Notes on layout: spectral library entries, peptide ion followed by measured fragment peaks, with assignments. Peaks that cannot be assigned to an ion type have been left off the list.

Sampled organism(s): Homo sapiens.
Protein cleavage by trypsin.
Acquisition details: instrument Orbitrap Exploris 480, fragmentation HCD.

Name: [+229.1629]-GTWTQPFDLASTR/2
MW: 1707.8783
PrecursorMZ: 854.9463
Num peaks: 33
112.0862 7 immonium R-NH3
120.0807 14 immonium F
158.0928 8 y1-NH3
175.1181 33 y1
230.1702 65 whole tag
259.1396 8 y2-NH3
259.1980 7 a1
276.1658 7 y2
287.1918 18 b1
346.1712 6 y3-NH3
360.1557 29 internal PFD
360.2403 14 a2
388.2394 27 b2
434.2363 9 y4
530.2956 6 y5-NH3
546.3243 15 a3
547.3201 100 y5
574.3145 22 b3
657.3572 6 b4-H2O
662.3431 6 y6
675.3657 24 b4
775.4327 14 a5
785.4138 6 b5-H2O
803.4261 45 b5
804.4256 46 b5 13C
846.4429 15 prec-NH3(2+)
906.4662 28 y8
1034.5258 6 y9
1035.5233 8 y9 13C
1135.5693 9 y10
1534.7776 7 b12
1535.7932 11 b12 13C
1536.8088 16 b12 13C2
Match probability: 99%